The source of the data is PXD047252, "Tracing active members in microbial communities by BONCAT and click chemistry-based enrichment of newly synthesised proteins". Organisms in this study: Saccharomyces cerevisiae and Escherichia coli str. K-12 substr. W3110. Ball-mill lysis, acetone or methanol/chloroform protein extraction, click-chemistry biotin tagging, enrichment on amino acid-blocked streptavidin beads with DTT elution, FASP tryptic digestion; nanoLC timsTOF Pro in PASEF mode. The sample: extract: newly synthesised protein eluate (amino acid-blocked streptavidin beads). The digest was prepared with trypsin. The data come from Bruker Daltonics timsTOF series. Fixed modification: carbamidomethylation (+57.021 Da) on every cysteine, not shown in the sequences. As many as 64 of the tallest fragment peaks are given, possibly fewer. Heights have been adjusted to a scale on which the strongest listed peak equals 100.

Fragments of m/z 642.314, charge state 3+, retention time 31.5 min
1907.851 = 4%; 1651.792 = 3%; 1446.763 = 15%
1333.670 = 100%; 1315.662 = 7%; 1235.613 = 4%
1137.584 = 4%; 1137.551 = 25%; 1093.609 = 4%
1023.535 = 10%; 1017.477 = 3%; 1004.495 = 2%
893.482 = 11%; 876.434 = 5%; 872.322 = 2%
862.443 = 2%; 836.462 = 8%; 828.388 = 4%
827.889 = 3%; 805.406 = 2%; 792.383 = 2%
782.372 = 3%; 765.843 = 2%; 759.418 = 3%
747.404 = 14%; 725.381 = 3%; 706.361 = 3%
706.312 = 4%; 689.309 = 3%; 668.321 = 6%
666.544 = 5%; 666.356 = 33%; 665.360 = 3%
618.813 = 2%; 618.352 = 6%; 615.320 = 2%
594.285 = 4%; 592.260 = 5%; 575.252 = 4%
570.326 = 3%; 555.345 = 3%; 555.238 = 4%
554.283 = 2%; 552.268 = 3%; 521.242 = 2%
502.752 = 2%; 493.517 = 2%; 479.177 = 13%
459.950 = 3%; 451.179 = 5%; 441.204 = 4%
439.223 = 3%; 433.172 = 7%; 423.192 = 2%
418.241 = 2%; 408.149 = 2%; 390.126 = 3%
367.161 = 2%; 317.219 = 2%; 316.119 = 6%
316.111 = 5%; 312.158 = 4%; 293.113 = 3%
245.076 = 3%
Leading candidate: ADEYLPVDEGGIPHDGLK (0.99)
Molecular formula: C85H129N21O30 | Matched intensity: 59% | Precursor neutral mass: 1923.920 Da
Peaks accounted for:
* 317.22 = y3 +GLK
* 666.36 = y6 +PHD
* 836.46 = y8 +GI
* 893.48 = y9 +G
* 1137.55 = y11 +DE
* 618.81 = y12^2 +V
* 1333.67 = y13 +P
* 1446.76 = y14 +L
* 805.41 = y15^2 +Y
* 316.11 = b3 +ADE
* 479.18 = b4 +Y
* 592.26 = b5 +L
* 689.31 = b6 +P
* 1315.66 = y13-H2O
* 451.18 = a4
* 245.08 = int(DE)
* 293.11 = int(EY)
* 555.24 = int(PVDEGG)